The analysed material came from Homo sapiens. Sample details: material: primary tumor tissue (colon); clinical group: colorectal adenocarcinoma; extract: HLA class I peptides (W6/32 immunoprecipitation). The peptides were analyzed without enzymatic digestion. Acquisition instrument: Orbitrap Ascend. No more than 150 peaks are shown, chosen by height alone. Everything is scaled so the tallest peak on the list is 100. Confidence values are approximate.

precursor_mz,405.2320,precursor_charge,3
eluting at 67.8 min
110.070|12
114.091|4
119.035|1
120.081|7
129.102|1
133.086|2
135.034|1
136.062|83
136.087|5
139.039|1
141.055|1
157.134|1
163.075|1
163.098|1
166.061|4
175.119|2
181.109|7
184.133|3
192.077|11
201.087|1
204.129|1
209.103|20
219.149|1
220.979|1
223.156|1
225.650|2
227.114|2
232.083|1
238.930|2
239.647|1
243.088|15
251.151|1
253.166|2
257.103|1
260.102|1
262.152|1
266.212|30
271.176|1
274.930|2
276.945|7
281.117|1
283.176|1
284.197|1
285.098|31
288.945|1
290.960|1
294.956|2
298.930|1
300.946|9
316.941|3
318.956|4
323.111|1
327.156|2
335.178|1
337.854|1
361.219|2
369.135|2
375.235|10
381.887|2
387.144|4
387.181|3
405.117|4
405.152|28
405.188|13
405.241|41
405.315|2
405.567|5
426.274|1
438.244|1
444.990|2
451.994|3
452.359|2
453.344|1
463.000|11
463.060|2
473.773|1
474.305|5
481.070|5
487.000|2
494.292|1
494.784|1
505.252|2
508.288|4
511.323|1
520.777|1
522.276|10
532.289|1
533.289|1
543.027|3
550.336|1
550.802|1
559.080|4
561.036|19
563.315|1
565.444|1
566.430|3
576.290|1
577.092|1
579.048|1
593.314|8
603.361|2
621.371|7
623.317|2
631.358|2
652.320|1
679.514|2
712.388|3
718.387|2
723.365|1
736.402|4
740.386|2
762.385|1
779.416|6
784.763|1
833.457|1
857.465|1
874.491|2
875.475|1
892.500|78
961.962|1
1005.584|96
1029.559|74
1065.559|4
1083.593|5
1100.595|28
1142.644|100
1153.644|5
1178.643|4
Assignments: 375.235 y3, 474.305 y4, 621.371 y5, 736.402 y6, 892.500 y7, 1005.584 y8, 1142.644 y9, 209.103 b2, 239.647 b4²⁺, 593.314 b5, 740.386 b6, 114.091 y1-H2O, 271.176 y2-NH3, 603.361 y5-H2O, 718.387 y6-H2O, 874.491 y7-H2O, 875.475 y7-NH3, 438.244 y7-NH3²⁺, 494.292 y8-H2O²⁺, 494.784 y8-NH3²⁺, 563.315 y9-NH3²⁺, 576.290 b5-NH3, 723.365 b6-NH3, 1065.559 b9-NH3, 181.109 a2, 712.388 a6, 223.156 HI-CO internal, 251.151 HI internal, 522.276 HIRD internal, 532.289 IRDF internal, 110.070 imm(H), 120.081 imm(F), 533.289 IRDF internal isotope
Assignment: AHIRDFVSRI, probability 0.99
Modified residues: none
Formula: C54H88N18O14
Error: +1.2 ppm
Share of listed intensity explained: 41%
Protein: Collagen alpha-3(VI) chain (COL6A3, P12111)
Residues: 1453-1462
Protein's organism: Homo sapiens
Precursor neutral mass: 1212.674 Da
Residues whose order the peaks leave open: S8-I10